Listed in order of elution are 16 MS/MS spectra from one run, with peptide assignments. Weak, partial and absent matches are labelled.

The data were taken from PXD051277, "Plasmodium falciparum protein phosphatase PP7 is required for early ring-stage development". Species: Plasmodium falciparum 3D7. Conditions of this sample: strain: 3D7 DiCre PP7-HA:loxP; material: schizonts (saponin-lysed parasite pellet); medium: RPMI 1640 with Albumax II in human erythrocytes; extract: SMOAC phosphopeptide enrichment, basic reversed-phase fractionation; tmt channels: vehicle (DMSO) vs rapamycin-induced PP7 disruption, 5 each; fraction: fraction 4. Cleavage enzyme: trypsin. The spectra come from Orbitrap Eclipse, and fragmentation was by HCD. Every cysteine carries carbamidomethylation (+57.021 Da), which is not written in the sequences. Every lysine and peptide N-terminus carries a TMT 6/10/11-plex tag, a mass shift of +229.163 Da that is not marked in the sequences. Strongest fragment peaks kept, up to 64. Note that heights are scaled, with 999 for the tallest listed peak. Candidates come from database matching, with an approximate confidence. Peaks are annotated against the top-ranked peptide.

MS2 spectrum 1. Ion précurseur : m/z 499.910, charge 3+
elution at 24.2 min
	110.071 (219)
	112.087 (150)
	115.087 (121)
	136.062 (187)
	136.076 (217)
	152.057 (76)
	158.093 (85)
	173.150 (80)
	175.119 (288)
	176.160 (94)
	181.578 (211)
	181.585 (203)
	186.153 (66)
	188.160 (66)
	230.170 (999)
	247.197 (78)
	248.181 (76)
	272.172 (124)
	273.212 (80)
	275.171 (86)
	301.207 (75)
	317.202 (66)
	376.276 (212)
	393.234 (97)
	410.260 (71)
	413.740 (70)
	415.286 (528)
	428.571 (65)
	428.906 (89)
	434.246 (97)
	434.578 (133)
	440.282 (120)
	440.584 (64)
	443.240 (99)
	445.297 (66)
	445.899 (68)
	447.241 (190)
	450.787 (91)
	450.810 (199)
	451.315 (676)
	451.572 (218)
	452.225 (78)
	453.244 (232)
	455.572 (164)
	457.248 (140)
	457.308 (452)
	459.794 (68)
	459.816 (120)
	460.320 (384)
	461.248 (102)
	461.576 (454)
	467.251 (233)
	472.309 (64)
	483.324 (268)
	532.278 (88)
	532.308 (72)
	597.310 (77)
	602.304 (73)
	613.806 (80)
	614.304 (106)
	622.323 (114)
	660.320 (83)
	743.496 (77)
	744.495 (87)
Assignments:
175.119 y_1
452.225 y_3
393.234 b_1
275.171 b_2 2+
158.093 y_1-NH3
532.308 b_2-NH3
467.251 prec-H3PO4 3+
112.087 immonium R-NH3
136.076 immonium Y
230.170 tag ion
Interpretation: YRS[Phospho]SSRNYR (confidence 15%); or YRSS[Phospho]SRNYR (confidence 10%); or YRSSS[Phospho]RNYR (confidence 10%); or none of these (confidence 65%)
Localization is not certain.

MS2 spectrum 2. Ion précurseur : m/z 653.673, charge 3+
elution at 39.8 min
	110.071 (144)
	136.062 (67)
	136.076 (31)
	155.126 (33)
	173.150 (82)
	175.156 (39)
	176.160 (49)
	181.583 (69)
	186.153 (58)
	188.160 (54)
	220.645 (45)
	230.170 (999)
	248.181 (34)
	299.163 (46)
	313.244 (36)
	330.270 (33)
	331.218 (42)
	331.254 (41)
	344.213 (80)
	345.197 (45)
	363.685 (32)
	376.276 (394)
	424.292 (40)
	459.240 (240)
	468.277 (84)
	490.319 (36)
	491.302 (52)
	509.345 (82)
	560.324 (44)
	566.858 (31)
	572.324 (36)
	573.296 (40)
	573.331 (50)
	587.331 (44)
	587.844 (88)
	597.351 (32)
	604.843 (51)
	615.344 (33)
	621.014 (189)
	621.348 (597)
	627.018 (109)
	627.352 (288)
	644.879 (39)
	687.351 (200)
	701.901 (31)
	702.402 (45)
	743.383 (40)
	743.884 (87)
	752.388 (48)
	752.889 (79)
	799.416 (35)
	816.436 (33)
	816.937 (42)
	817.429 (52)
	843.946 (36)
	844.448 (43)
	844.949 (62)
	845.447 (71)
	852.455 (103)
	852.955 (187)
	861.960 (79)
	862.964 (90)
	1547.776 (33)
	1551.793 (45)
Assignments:
376.276 y_1
491.302 y_2
344.213 b_1
459.240 b_2
572.324 b_3
687.351 b_4
587.331 b_6 2+
560.324 y_3-H3PO4
817.429 y_5-H3PO4
587.844 y_6-H3PO4 2+
701.901 y_8-H3PO4 2+
743.383 b_9-H3PO4 2+
621.014 prec-H3PO4 3+
230.170 tag ion
702.402 y_8-H3PO4 2+ isotope
Interpretation: NDIDKEQS[Phospho]DK (confidence 99%)
Bonds covered: 7 of 9 | Residues whose order the peaks leave open: K5-E6, Q7-S8

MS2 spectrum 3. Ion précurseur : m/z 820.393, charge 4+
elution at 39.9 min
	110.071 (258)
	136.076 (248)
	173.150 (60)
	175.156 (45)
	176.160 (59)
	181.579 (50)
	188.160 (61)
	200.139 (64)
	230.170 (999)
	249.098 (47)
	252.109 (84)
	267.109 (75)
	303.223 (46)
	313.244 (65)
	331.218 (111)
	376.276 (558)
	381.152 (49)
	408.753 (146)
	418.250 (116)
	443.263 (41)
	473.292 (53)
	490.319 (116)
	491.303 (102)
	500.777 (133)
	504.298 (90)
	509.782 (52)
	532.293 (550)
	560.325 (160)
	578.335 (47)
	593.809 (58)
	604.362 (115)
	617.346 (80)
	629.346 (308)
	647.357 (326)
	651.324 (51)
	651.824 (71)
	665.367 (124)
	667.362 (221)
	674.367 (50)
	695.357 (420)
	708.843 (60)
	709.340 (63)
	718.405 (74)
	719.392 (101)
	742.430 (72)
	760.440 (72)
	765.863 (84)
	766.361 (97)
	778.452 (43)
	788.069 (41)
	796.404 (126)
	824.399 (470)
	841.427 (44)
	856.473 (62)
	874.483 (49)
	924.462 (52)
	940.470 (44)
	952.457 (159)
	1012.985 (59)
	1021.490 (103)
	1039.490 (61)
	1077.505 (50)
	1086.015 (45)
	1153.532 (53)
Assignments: none made
Interpretation: unidentified

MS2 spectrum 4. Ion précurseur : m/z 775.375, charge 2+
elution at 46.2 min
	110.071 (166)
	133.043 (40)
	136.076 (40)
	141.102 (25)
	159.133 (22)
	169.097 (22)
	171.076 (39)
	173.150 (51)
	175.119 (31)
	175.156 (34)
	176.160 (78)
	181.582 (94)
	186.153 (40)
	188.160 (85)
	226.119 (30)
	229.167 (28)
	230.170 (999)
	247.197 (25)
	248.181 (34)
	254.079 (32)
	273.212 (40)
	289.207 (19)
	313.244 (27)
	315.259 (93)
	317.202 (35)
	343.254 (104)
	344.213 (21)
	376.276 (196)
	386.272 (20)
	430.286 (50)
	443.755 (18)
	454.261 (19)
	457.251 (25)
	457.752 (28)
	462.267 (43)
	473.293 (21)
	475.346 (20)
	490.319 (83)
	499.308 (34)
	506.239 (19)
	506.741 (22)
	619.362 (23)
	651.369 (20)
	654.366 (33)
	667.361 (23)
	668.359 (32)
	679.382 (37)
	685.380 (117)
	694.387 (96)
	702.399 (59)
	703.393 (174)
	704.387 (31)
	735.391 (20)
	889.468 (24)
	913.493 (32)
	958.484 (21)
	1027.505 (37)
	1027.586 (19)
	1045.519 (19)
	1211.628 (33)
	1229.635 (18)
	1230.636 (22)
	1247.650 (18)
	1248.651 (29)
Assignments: none made
Interpretation: unidentified

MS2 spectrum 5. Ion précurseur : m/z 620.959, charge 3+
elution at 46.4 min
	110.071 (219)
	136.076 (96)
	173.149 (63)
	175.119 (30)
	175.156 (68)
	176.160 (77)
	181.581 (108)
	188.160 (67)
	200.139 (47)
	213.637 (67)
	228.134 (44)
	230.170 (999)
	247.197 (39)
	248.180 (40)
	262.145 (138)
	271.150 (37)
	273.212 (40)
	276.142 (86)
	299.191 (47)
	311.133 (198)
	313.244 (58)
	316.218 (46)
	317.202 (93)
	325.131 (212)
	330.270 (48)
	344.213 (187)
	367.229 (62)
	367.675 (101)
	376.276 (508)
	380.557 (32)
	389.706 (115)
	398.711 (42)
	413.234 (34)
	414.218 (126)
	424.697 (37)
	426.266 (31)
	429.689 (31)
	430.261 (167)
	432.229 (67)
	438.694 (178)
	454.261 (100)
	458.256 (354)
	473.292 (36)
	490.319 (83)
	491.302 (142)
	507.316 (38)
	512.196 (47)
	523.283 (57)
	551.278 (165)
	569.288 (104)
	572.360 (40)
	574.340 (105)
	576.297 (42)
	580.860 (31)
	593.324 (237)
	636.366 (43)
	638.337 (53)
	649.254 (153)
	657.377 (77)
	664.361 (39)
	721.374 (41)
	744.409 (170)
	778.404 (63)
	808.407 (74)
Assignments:
376.276 y_1
491.302 y_2
638.337 y_3
512.196 b_2
649.254 b_3
325.131 b_3 2+
438.694 b_5 2+
473.292 y_2-H2O
574.340 y_3-CH4SO
721.374 y_4-CH4SO
808.407 y_5-CH4SO
414.218 b_2-H3PO4
551.278 b_3-H3PO4
276.142 b_3-H3PO4 2+
664.361 b_4-H3PO4
778.404 b_5-H3PO4
389.706 b_5-H3PO4 2+
429.689 b_5-H2O 2+
110.071 immonium H
230.170 tag ion
Interpretation: S[Phospho]DHINISM[Oxidation]M[Oxidation]DK (confidence 95%)
Bonds covered: 6 of 10 | Residues whose order the peaks leave open: S1-D2, I4-N5, I6-M8

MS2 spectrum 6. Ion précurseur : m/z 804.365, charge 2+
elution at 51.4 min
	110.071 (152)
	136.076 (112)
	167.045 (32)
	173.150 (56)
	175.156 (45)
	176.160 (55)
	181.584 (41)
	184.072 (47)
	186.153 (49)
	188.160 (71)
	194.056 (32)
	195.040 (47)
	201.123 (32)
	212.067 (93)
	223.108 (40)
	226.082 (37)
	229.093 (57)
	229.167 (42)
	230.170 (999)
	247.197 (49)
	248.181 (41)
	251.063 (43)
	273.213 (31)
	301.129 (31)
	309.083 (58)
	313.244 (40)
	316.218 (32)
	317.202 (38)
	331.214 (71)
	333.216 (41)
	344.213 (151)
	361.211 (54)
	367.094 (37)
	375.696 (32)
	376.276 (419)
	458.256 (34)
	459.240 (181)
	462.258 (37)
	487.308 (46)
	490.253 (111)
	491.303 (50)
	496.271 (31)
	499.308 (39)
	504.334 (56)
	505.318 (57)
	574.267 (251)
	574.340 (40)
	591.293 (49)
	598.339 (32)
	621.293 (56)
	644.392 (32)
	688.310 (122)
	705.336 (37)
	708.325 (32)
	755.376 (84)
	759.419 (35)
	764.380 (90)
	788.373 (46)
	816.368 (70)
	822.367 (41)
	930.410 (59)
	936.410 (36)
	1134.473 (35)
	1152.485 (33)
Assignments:
376.276 y_1
491.303 y_2
361.211 b_1
490.253 b_2
621.293 b_3
708.325 b_4
822.367 b_5
936.410 b_6
574.340 y_3-H3PO4
1134.473 b_8-H3PO4
333.216 a_1
462.258 a_2
755.376 prec-H3PO4 2+
230.170 tag ion
Interpretation: MEMSNNT[Phospho]DK (confidence 98%)
Bonds covered: 8 of 8 | Residues whose order the peaks leave open: none

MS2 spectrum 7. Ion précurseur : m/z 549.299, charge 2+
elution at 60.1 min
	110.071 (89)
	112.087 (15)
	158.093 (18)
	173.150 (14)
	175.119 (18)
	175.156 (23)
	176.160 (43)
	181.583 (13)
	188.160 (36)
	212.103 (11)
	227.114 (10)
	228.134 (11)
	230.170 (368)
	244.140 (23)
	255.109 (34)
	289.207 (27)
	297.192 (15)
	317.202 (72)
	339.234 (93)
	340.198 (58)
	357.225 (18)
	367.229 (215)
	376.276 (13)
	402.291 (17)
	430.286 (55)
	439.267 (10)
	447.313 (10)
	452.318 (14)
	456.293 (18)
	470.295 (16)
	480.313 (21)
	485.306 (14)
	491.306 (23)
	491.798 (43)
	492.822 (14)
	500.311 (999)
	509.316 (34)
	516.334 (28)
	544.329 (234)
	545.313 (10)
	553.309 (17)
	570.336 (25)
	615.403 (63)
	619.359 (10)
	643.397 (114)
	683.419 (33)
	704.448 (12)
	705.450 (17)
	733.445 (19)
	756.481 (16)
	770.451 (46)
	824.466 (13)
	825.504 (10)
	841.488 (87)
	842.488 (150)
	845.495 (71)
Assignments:
175.119 y_1
317.202 b_1
430.286 b_2
544.329 b_3
643.397 b_4
756.481 b_5
158.093 y_1-NH3
244.140 y_2-H3PO4
357.225 y_3-H3PO4
456.293 y_4-H3PO4
570.336 y_5-H3PO4
683.419 y_6-H3PO4
825.504 b_6-H3PO4
289.207 a_1
402.291 a_2
516.334 a_3
615.403 a_4
500.311 prec-H3PO4 2+
228.134 internal-LN
112.087 immonium R-NH3
230.170 tag ion
Interpretation: SLNVIS[Phospho]R (confidence 45%); or SLNVLS[Phospho]R (confidence 45%)
I/L variants: identical fragment masses.

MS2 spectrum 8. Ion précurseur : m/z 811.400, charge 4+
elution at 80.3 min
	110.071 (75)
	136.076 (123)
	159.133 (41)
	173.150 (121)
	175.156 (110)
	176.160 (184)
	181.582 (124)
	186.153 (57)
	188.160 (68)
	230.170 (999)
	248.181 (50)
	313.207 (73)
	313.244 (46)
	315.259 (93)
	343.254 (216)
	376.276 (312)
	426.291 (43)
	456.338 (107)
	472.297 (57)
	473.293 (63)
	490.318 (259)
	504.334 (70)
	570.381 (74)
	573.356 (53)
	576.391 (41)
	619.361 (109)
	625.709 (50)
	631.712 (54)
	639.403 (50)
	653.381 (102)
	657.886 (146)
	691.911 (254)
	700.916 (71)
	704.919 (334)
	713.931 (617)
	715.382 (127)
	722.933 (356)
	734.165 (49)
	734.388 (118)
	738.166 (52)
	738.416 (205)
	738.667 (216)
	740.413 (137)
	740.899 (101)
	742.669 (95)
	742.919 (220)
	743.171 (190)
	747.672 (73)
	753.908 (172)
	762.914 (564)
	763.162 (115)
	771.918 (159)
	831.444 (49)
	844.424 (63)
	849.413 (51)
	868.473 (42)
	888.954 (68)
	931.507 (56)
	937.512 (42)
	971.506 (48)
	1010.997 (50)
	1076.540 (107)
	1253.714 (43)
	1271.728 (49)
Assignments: none made
Interpretation: unidentified

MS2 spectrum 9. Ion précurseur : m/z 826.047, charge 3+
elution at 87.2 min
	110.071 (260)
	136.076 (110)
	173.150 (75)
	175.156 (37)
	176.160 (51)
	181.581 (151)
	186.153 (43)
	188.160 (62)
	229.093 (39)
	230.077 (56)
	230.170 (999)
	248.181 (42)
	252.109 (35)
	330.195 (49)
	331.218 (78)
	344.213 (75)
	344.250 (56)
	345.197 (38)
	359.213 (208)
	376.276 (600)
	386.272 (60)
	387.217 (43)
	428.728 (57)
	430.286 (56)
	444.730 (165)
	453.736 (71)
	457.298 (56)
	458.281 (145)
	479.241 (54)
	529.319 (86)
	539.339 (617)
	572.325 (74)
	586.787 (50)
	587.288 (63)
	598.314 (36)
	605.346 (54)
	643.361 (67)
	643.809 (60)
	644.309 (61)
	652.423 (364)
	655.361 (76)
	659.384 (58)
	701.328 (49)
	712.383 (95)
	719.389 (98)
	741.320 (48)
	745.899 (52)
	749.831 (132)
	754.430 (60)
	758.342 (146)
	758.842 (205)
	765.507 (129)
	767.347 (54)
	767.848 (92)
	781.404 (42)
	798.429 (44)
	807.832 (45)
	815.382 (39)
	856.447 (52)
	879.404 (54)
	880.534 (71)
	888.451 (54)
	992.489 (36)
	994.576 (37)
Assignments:
376.276 y_1
539.339 y_2
652.423 y_3
765.507 y_4
880.534 y_5
994.576 y_6
386.272 b_1
659.384 b_4-H3PO4
330.195 b_4-H3PO4 2+
387.217 b_5-H3PO4 2+
888.451 b_6-H3PO4
444.730 b_6-H3PO4 2+
136.076 immonium Y
230.170 tag ion
Interpretation: RFGS[Phospho]NDS[Phospho]TNNNDIIYK (confidence 55%); or RFGS[Phospho]NDST[Phospho]NNNDIIYK (confidence 40%)
Localization is not certain.

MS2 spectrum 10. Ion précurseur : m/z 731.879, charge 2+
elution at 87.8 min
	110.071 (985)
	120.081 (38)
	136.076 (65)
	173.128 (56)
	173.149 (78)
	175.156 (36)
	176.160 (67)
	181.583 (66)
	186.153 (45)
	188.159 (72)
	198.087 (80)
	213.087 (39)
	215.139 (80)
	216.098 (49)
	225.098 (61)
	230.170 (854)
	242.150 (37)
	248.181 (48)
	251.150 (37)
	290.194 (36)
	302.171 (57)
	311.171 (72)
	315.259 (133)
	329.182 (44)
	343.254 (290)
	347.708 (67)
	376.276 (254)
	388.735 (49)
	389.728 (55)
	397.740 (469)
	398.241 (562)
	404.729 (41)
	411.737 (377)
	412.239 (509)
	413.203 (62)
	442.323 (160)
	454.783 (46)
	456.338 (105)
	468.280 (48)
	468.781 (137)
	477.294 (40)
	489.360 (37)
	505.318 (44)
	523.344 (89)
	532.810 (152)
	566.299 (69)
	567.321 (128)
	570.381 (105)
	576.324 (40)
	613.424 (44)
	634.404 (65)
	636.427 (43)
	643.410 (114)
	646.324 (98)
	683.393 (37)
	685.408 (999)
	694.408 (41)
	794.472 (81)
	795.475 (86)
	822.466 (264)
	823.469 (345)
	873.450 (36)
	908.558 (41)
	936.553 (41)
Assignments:
343.254 b_1
456.338 b_2
570.381 b_3
685.408 b_4
822.466 b_5
411.737 b_5 2+
468.280 b_6 2+
215.139 y_2-H2O
302.171 y_3-H3PO4
315.259 a_1
794.472 a_5
110.071 immonium H
230.170 tag ion
Interpretation: IINDHIQS[Phospho]LT (confidence 65%); or none of these (confidence 35%)

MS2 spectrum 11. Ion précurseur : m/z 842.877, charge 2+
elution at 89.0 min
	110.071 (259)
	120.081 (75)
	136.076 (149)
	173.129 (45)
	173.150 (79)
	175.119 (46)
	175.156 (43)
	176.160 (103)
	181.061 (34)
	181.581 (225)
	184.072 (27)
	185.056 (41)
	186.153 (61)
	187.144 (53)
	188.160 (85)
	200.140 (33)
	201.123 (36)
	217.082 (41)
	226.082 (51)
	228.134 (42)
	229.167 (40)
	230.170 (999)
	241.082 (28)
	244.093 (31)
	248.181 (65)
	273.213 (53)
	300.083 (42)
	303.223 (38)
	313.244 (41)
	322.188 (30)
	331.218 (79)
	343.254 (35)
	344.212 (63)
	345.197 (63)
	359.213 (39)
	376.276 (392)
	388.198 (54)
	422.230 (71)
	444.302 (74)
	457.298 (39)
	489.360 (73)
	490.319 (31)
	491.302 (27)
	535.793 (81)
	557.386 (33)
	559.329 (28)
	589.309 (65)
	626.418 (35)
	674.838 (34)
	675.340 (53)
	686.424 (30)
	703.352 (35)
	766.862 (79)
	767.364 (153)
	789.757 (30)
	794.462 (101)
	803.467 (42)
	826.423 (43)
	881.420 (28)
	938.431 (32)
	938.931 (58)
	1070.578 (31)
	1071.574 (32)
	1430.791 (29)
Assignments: none made
Interpretation: unknown

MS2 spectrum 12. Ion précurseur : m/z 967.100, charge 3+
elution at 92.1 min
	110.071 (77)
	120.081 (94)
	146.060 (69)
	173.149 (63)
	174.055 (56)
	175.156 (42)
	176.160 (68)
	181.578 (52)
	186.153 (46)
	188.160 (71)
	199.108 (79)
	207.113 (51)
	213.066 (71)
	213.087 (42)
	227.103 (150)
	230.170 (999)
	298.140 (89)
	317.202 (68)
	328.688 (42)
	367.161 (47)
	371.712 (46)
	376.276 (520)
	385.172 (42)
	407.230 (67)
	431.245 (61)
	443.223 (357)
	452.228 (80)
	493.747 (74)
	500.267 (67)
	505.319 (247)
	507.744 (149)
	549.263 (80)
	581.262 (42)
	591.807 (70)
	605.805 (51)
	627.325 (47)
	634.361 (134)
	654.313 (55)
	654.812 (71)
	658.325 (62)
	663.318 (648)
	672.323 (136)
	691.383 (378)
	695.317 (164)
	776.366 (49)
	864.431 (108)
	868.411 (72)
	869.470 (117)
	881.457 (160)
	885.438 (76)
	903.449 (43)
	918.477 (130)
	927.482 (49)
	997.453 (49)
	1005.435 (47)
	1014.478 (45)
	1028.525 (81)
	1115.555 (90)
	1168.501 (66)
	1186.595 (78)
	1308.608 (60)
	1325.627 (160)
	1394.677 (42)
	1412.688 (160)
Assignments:
376.276 y_1
695.317 y_9 2+
885.438 b_5
1412.688 b_11-H3PO4
230.170 tag ion
Interpretation: IY[Phospho]EGLTT[Phospho]TNGAQTYYNDNDK (confidence 10%); or IY[Phospho]EGLTTTNGAQTYY[Phospho]NDNDK (confidence 10%); or SDREGKMYCS[Phospho]GDGHDCEK with an M+1 precursor (confidence 5%); or IY[Phospho]EGLTTTNGAQTY[Phospho]YNDNDK (confidence 5%); or none of these (confidence 70%)

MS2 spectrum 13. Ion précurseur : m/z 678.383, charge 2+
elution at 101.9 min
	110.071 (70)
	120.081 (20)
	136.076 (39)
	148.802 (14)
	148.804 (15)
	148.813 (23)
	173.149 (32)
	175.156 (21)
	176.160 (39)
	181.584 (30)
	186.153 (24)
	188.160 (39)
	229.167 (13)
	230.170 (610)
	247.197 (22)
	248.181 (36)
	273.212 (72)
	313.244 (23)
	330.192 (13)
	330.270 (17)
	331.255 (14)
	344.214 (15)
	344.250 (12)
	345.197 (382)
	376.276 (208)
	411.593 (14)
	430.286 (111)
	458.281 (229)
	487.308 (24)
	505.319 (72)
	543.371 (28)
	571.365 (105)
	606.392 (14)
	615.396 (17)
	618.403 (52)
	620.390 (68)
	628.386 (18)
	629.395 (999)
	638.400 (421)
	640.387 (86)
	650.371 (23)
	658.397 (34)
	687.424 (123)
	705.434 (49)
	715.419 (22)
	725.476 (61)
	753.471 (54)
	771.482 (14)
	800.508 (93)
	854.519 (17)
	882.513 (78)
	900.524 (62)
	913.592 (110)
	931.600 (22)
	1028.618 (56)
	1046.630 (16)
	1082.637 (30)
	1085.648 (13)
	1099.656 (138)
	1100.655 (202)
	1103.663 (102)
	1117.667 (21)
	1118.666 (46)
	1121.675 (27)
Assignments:
376.276 y_1
505.319 y_2
618.403 y_3
345.197 b_1
458.281 b_2
571.365 b_3
487.308 y_2-H2O
687.424 y_4-H3PO4
344.214 y_4-H3PO4 2+
800.508 y_5-H3PO4
913.592 y_6-H3PO4
640.387 b_4-H3PO4
753.471 b_5-H3PO4
882.513 b_6-H3PO4
430.286 a_2
543.371 a_3
629.395 prec-H3PO4 2+
230.170 tag ion
Interpretation: DLIS[Phospho]LEK (confidence 45%); or DLLS[Phospho]IEK (confidence 45%)
I/L variants: identical fragment masses.

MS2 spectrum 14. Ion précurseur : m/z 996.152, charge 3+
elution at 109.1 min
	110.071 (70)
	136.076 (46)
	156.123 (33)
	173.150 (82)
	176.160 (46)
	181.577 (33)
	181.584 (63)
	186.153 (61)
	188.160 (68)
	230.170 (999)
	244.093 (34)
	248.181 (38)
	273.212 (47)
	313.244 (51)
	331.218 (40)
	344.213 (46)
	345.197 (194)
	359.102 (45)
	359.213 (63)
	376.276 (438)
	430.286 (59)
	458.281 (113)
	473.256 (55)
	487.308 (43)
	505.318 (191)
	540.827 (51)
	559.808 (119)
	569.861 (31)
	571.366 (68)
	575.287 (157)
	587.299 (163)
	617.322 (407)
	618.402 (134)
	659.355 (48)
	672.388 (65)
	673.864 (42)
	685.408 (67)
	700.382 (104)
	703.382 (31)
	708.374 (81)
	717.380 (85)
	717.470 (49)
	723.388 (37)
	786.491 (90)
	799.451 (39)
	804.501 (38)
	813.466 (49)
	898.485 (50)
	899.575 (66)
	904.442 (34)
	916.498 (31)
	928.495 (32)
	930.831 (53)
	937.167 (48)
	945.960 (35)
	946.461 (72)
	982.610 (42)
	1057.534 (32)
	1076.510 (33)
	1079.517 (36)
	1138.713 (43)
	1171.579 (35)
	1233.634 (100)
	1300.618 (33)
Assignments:
376.276 y_1
345.197 b_1
458.281 b_2
571.366 b_3
685.408 b_4
799.451 b_5
928.495 b_6
1057.534 b_7
1171.579 b_8
1300.618 b_9
723.388 y_4-H3PO4
540.827 y_5-H3PO4 2+
430.286 a_2
136.076 immonium Y
230.170 tag ion
Interpretation: DILNNEENEIIS[Phospho]DKYS[Phospho]DK (confidence 85%); or none of these (confidence 15%)
Bonds covered: 10 of 17 | Residues whose order the peaks leave open: I10-D17

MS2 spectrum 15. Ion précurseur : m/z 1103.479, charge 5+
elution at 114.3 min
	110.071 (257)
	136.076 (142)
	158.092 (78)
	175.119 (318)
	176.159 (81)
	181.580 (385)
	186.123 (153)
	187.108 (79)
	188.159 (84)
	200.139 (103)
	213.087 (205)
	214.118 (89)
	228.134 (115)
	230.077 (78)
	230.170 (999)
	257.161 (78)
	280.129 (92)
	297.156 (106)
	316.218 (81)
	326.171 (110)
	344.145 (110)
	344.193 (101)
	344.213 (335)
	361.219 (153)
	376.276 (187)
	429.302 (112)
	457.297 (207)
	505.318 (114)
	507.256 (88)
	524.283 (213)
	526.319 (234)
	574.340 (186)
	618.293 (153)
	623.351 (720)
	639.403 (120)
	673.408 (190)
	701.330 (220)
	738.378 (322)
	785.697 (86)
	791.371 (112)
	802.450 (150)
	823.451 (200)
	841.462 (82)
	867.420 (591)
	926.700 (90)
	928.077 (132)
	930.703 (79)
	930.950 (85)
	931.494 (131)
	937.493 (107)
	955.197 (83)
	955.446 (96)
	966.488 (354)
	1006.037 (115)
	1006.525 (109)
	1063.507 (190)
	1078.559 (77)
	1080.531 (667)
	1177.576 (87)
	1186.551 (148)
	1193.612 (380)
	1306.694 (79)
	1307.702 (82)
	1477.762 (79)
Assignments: none made
Interpretation: unknown

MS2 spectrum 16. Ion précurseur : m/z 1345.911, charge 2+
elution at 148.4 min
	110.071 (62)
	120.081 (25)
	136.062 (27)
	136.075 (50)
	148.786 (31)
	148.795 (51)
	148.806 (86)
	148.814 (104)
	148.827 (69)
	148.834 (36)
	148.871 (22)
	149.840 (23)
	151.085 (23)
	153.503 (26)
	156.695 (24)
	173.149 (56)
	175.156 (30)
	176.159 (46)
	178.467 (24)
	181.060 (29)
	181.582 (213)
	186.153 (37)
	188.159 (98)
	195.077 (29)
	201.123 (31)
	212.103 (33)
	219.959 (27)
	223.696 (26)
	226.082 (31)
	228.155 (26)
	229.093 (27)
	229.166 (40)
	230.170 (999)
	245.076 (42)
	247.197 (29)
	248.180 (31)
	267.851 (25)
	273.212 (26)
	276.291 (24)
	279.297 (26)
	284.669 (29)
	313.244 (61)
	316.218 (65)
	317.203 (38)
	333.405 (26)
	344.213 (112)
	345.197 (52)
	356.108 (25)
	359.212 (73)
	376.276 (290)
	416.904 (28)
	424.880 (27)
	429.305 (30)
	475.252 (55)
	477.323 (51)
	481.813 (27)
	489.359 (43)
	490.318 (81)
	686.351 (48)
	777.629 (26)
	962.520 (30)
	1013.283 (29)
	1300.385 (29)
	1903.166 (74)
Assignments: none made
Interpretation: no reliable match